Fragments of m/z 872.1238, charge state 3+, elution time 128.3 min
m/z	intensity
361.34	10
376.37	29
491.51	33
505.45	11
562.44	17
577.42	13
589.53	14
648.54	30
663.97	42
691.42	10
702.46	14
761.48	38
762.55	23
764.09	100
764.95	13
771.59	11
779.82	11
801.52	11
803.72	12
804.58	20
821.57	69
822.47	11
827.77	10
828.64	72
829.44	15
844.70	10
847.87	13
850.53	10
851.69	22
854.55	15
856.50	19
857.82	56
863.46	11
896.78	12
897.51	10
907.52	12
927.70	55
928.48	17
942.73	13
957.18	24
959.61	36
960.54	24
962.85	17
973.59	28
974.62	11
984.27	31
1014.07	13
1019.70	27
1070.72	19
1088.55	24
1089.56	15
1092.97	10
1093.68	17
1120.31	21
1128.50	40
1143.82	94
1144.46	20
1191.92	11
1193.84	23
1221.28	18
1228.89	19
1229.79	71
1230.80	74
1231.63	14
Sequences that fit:
1. [TMT6plex]-VTFALPDDAETEDTGVLNVK[TMT6plex] and a sodium ion in place of a proton (+21.982 Da), position not fixed by the fragments 90%
Protein match: U3 small nucleolar ribonucleoprotein protein MPP10 (MPHOSPH10, O00566)
Residues: 331-350
Species: Homo sapiens
Neutral mass: 2613.350 Da
Annotation: 376.37 -> y1, 577.42 -> b3, 589.53 -> y3, 648.54 -> b4, 663.97 -> y10^2+, 702.46 -> y4, 761.48 -> b5, 762.55 -> b5 iso1, 764.09 -> y12^2+, 801.52 -> y5, 821.57 -> y13^2+, 828.64 -> b13^2+, 907.52 -> b15^2+, 927.70 -> y15^2+, 957.18 -> b16^2+, 959.61 -> y7, 960.54 -> y7 iso1, 973.59 -> b7, 974.62 -> b7 iso1, 984.27 -> y16^2+, 1019.70 -> y17^2+, 1070.72 -> b18^2+, 1088.55 -> b8, 1089.56 -> b8 iso1, 1092.97 -> y18^2+, 1120.31 -> b19^2+, 1143.82 -> y19^2+

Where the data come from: Sample: Homo sapiens. enzyme=trypsin. Setup: Orbitrap Fusion Lumos, CID. Fragment masses are of low resolution, good to about 0.5 m/z.